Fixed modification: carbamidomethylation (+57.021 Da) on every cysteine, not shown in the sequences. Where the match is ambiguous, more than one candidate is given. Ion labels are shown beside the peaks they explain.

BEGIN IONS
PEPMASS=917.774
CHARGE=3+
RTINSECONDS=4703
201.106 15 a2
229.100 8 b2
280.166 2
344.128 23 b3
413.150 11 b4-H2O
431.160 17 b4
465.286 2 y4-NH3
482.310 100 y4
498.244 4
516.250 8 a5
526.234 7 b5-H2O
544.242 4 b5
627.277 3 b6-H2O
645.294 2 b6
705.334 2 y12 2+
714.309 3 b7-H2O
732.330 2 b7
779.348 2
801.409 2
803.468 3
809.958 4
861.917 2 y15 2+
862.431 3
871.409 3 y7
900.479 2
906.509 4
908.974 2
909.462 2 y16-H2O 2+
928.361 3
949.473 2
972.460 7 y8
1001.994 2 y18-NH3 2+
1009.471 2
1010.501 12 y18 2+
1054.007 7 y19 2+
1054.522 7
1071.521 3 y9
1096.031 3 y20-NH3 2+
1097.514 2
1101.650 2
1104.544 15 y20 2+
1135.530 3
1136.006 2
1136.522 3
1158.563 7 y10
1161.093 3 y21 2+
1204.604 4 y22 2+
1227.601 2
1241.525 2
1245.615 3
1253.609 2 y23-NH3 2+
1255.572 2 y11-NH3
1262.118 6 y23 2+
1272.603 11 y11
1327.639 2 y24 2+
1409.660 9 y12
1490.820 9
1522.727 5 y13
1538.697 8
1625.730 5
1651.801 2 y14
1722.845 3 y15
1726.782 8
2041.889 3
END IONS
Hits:
1. PMDSITSPSIAELHNSVTNCDPPLR (very strong)
Formula: C115H187N33O41S2
Calculated monoisotopic mass: 2750.3004 Da
Bonds covered: 17 of 24
Protein match: Zinc finger E-box-binding homeobox 2 (ZEB2, O60315)
Location: 735-759
Neutral mass: 2750.300 Da

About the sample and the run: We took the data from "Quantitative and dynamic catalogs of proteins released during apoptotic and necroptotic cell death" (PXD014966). This sample is of Homo sapiens origin. Experimental condition: time: 7 h; method: label-free. The sample was digested using trypsin. Ion dissociation was performed by HCD.